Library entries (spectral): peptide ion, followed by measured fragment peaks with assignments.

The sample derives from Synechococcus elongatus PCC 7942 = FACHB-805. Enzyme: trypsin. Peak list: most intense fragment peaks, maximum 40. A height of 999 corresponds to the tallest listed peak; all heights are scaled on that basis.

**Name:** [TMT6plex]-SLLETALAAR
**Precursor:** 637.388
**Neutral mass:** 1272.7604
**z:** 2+
[110.072,188]  [112.087,43](immonium R-17)  [120.081,128]  [136.076,98]
[158.093,110](y1-17)  [175.119,341](y1)  [186.153,50]  [188.160,74]
[229.130,61](y2-17)  [230.170,999](cleaved tag)  [246.156,92](y2)  [246.165,46]
[247.197,98]  [248.181,611]  [289.207,46](a1)  [300.167,45](y3-17)
[317.203,113](b1)  [376.276,54]  [377.239,80]  [378.230,48]
[402.292,46](a2)  [413.747,62](y8-18^2)  [430.287,103](b2)  [478.354,50]
[504.316,75]  [504.368,133]  [522.337,106]  [543.371,87](b3)
[602.362,107](y6)  [672.414,118](b4)  [731.406,54](y7)  [755.451,44](b5-18)
[773.461,120](b5)  [826.486,54](b6-18)  [844.495,250](b6)  [957.578,140](b7)
[1044.605,84]  [1115.643,312]  [1118.652,68]  [1119.650,130]
Probability correct: 99%

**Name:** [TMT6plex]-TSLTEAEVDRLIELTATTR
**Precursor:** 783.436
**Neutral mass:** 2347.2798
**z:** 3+
[110.072,273]  [112.087,162](immonium R-17)  [115.087,159]  [120.081,423]
[158.093,246](y1-17)  [175.119,999](y1)  [230.170,942](cleaved tag)  [248.181,732]
[259.140,219](y2-17)  [303.223,149](a1)  [331.218,313](b1)  [360.188,144](y3-17)
[418.250,219](b2)  [531.334,237](b3)  [549.299,145](y5)  [587.352,658](y10^2)
[632.382,232](b4)  [662.383,385](y6)  [666.354,171](b10^2)  [694.400,299](y12^2)
[761.424,523](b5)  [768.758,336]  [777.432,180](p-18^3)  [779.438,152](b12^2)
[791.427,410](y7)  [794.439,332](y14^2)  [832.462,342](b6)  [843.960,387](b13^2)
[900.500,140](b14^2)  [904.511,396](y8)  [942.020,165](b15-18^2)  [961.504,506](b7)
[1009.543,192](y18^2)  [1017.594,373](y9)  [1060.068,149]  [1060.570,245](b8)
[1087.579,139]  [1096.086,531]  [1175.601,207](b9)  [1271.699,152](y11-17)
Probability correct: 99%